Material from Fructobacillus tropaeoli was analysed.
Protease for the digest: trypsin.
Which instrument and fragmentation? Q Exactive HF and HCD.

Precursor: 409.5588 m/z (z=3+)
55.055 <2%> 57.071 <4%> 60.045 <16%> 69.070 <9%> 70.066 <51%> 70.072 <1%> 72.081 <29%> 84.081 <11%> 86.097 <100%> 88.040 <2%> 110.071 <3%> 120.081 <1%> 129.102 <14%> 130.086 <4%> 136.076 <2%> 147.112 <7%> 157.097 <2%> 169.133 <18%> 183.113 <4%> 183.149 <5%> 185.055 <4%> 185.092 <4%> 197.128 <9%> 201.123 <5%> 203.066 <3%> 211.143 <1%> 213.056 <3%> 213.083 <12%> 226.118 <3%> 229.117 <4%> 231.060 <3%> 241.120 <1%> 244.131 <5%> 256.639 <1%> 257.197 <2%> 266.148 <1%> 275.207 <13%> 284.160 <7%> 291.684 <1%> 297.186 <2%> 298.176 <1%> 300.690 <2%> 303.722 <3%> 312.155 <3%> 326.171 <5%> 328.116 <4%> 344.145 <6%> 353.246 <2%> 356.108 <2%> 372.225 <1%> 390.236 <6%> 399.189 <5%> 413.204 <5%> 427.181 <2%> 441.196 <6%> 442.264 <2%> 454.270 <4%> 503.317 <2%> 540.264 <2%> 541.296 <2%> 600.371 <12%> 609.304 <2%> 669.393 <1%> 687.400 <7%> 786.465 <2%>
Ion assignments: {"y1": 147.112, "y2": 275.207, "y3": 390.236, "y4": 503.317, "y5": 600.371, "y5++": 300.690, "y6": 687.400, "y7": 786.465, "y8++": 442.264, "b2": 229.117, "b3": 344.145, "b4": 441.196, "b5": 540.264, "y1-H2O": 129.102, "y1-NH3": 130.086, "y2-H2O": 257.197, "y3-H2O": 372.225, "y5-H2O++": 291.684, "y6-H2O": 669.393, "a2": 201.123, "a4": 413.204, "internal SP-CO": 157.097, "internal PV-CO": 169.133, "internal PI-CO": 183.149, "internal SP": 185.092, "internal PV": 197.128, "internal DD-CO": 203.066, "internal PI": 211.143, "internal DD": 231.060, "internal DK": 244.131, "internal PVS-H2O": 266.148, "internal PVS": 284.160, "internal SPI": 298.176, "internal DPV": 312.155, "internal PID": 326.171, "internal DPVS": 399.189, "internal DDPV": 427.181, "imm(S)": 60.045, "imm(P)": 70.066, "imm(V)": 72.081, "imm(K-NH3)": 84.081, "imm(L/I)": 86.097, "imm(D)": 88.040}
Leading candidate: IDDPVSPIDKK
Confidence: 99%
Other candidates: -
Share of listed intensity explained: 85%; Protein: Probable potassium transport system protein Kup (kup, A0A3F3H1F0); Protein positions: 677-687; Organism: Fructobacillus tropaeoli; Neutral mass: 1225.655 Da; Residues the ladder does not order: I1-D2